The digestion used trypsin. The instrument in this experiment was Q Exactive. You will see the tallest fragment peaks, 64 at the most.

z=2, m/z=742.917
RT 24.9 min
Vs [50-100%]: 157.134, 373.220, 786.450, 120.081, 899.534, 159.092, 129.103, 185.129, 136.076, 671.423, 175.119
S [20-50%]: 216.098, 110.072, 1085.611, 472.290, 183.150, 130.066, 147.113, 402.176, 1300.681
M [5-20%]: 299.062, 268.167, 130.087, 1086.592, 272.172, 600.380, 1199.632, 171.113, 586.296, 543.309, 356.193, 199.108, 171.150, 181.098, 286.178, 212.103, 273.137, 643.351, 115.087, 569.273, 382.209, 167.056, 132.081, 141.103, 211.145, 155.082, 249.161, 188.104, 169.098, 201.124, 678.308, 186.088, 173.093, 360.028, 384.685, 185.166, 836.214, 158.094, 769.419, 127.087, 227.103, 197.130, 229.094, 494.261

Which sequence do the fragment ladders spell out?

The neutral mass calculated from the precursor m/z 742.917 and charge 2+ is 1483.819 Da.

y series (read from the C-terminus; start 19.018, water plus a proton):
y1 175.119: +156.101 = R
y3 373.220: +198.101 = maybe P + T; order not shown
y4 472.290: +99.070 = V
y5 600.380: +128.090 = K
y6 671.423: +71.043 = A
y7 786.450: +115.027 = D
y8 899.534: +113.084 = L/I
y9 1085.611: +186.077 = W
From the last y ion to the whole peptide (MH+): 399.22 = unidentified residues

We read the b series from the N-terminus, starting from a proton (1.007):
b2 185.129: +184.122 = maybe A + L/I; order not shown
b3 286.178: +101.049 = T
b5 586.296: +300.118 = maybe H + Y, or N + W; order not shown

Across the two ladders, b 286.178 to the complement of y 1085.611: 114.04 = N

Together the steps give [184.122 Da]TNWLDAKV[198.101 Da]R, with each open stretch written as its mass. Leu and Ile weigh the same, so both are written L.

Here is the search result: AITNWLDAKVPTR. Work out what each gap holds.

AI weighs 184.121, for the gap of 184.122.
PT weighs 198.100, for the gap of 198.101.
Its calculated mass is 1483.815 Da, and the precursor gives 1483.819.

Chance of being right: 0.99
Peak assignments: 157.13 (a2) | 373.22 (y3) | 786.45 (y7) | 899.53 (y8) | 159.09 (immonium W) | 185.13 (b2) | 671.42 (y6) | 175.12 (y1) | 216.10 (internal-TN) | 1085.61 (y9) | 472.29 (y4) | 402.18 (internal-TNW) | 1300.68 (y11) | 268.17 (b3-H2O) | 600.38 (y5) | 171.11 (internal-PT-CO) | 586.30 (b5) | 543.31 (y9(2+)) | 356.19 (y3-NH3) | 199.11 (internal-PT) | 181.10 (internal-PT-H2O) | 286.18 (b3) | 569.27 (b5-NH3) | 382.21 (b4-H2O) | 188.10 (internal-TN-CO) | 158.09 (y1-NH3) | 769.42 (y7-NH3) | 197.13 (internal-VP)